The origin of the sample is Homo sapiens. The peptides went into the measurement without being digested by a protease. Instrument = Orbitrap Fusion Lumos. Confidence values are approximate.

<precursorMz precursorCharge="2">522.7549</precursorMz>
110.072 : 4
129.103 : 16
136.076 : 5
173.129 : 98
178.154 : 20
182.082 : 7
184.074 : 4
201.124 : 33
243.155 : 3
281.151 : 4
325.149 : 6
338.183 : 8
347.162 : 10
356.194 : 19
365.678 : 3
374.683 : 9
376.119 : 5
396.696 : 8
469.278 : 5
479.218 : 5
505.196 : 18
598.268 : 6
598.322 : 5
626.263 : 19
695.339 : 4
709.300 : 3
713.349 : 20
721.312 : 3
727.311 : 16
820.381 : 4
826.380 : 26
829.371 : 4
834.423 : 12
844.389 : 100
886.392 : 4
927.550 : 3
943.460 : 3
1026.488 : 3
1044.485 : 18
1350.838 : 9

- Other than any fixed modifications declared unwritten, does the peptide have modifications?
  No reportable modification.

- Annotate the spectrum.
  y3: 356.194
y4: 469.278
y5: 598.322
y6: 713.349
y7: 844.389
y8: 943.460
b2: 201.124
b7: 826.380
y3-H2O: 338.183
y6-H2O: 695.339
a2: 173.129
MDE internal: 376.119
Imm-H: 110.072

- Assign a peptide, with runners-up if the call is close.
  TVMDEIHTV
How sure: 99%
Close rivals: n/a

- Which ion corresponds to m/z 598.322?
  It is y5 at m/z 598.322: the last 5 residues (EIHTV), charge 1+.

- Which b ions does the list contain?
  b2 and b7.